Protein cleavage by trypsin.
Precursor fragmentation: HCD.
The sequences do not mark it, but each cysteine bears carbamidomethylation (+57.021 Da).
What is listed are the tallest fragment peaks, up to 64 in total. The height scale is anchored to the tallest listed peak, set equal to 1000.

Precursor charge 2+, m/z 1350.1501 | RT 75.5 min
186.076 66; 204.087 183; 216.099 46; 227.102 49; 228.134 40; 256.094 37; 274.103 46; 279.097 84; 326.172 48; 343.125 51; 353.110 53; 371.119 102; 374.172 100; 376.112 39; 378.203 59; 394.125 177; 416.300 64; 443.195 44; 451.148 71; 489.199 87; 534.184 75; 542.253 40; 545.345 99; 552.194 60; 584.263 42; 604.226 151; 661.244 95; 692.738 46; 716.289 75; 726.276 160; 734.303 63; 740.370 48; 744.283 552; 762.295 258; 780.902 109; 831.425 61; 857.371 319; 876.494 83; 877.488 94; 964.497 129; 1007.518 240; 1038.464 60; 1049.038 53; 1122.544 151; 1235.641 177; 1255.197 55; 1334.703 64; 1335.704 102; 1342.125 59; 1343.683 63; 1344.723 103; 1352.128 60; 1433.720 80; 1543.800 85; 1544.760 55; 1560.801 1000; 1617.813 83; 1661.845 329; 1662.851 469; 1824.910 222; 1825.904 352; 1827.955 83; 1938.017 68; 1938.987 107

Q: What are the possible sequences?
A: [-17.0265]-QVYDDGTLYTPEVLDMTTEELRK, 99%

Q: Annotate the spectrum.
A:
- 416.300: y3
- 545.345: y4
- 1007.518: y8
- 1122.544: y9
- 1235.641: y10
- 1334.703: y11
- 1560.801: y13
- 780.902: y13^2
- 1661.845: y14
- 831.425: y14^2
- 1824.910: y15
- 374.172: b3
- 489.199: b4
- 604.226: b5
- 661.244: b6
- 762.295: b7
- 744.283: b7-18
- 857.371: b8-18
- 734.303: a7
- 227.102: int. PE
- 256.094: int. DGT-18
- 274.103: int. DGT
- 279.097: int. YD
- 326.172: int. PEV
- 378.203: int. TLY
- 394.125: int. YDD
- 451.148: int. YDDG
- 1335.704: y11+i
- 1662.851: y14+i
- 1825.904: y15+i

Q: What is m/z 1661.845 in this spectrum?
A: The ion at m/z 1661.845 is y14, corresponding to the last 14 residues (TPEVLDMTTEELRK), charge 1+.

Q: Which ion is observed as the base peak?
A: The annotation at m/z 1560.801 is y13, which stands for the last 13 residues (PEVLDMTTEELRK), charge 1+.

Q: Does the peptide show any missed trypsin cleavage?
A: 1 found, after R22.

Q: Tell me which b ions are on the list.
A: b3, b4, b5, b6 and b7.